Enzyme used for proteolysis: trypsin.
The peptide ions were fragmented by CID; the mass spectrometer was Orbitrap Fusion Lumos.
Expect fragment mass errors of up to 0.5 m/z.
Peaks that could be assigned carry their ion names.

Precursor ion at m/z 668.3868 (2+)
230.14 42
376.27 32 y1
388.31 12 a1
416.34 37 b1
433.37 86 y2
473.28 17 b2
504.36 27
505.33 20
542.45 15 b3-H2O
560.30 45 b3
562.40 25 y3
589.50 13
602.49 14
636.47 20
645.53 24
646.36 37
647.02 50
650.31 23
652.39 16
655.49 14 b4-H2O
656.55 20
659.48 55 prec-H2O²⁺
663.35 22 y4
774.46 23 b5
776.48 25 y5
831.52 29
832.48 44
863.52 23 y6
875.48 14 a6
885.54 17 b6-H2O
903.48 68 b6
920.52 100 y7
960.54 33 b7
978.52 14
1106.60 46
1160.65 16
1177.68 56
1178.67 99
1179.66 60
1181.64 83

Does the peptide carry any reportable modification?
Yes, the peptide is modified: a TMT 6/10/11-plex tag on the N-terminus and a TMT 6/10/11-plex tag on K8.

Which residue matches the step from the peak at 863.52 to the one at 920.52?
Measured gap 57.00 versus residue mass 57.02: a match to glycine (G).

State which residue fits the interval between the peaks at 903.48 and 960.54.
The gap amounts to 57.06; the matching residue is glycine (G) at residue mass 57.02.

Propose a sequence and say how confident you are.
[TMT6plex]-WGSLTEGK[TMT6plex]
Conf.: 99%

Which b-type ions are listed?
b1, b2, b3, b5, b6 and b7.

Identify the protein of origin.
Triple functional domain protein (TRIO, O75962), residues 2884 to 2891.

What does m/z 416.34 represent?
m/z: 416.34 | Ion: b1 | Description: the first residue (W), charge 1+

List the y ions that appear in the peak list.
y1, y2, y3, y4, y5, y6 and y7.